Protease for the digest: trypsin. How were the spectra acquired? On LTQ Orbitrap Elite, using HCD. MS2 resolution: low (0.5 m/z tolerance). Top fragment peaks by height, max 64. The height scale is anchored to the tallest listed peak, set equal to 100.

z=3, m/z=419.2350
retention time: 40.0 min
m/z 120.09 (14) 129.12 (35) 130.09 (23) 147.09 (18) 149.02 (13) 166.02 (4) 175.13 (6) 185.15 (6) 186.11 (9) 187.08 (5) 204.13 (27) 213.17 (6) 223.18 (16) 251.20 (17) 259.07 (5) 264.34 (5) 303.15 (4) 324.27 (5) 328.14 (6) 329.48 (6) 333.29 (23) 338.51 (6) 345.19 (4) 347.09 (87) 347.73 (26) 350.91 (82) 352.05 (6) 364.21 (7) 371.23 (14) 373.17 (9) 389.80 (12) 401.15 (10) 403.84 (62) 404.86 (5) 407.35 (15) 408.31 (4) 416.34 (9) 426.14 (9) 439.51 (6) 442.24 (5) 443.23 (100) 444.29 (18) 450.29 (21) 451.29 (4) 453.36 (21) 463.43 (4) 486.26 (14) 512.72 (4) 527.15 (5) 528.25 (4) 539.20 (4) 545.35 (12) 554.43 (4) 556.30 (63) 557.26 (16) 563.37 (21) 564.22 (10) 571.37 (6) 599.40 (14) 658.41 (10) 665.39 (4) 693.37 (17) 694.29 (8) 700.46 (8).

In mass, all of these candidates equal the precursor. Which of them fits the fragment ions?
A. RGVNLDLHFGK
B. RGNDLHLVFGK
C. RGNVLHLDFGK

B, sequence RGNDLHLVFGK.

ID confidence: very high
Assignments: y1 (147.09); y2 (204.13); y4 (450.29); y5 (563.37); y6 (700.46); y6^2+ (350.91); y7^2+ (407.35); b3 (328.14); b4 (443.23); b5 (556.30); b6 (693.37); b6^2+ (347.09); b7^2+ (403.84); b8^2+ (453.36); b4-NH3 (426.14); a1 or y1-H2O (129.12); a2 or y2-H2O (186.11); F immonium (120.09); b4 13C (444.29); y4 13C (451.29); b5 13C (557.26); y5 13C (564.22); b6 13C (694.29)